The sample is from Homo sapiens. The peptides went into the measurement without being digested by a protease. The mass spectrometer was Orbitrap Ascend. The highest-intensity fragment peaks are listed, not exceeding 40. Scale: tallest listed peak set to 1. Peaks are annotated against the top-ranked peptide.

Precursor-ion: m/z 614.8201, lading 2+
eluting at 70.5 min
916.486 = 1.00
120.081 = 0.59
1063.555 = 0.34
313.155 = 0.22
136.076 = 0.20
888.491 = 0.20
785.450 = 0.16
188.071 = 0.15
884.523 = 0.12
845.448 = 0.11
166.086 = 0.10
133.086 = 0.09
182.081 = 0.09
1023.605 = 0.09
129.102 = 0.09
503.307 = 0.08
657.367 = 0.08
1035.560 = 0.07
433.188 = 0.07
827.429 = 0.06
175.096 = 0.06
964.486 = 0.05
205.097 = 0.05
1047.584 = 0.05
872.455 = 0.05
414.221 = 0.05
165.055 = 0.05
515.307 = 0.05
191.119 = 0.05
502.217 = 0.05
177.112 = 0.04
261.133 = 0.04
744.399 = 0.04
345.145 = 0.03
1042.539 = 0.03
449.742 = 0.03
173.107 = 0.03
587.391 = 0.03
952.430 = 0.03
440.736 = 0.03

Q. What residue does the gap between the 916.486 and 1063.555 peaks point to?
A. Delta = 147.069; match: phenylalanine (F) (residue mass 147.068).

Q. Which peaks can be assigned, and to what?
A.
166.086 y1 +F
313.155 y2 +F
1042.539 y9
657.367 b6
744.399 b7 +S
845.448 b8 +T
916.486 b9 +A
1063.555 b10 +F
414.221 b8-H2O 2+
449.742 b9-H2O 2+
888.491 a9
1035.560 a10
120.081 imm. F

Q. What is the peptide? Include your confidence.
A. VSSRVQSTAFF
Posterior probability: 0.99
Competing matches: none

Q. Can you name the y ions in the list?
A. y1, y2 and y9.

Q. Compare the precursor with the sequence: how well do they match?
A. The deviation from the calculated m/z of 614.8197 is +0.7 ppm.

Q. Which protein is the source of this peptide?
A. Ribonuclease H2 subunit B (RNASEH2B, Q5TBB1), residues 185 to 195.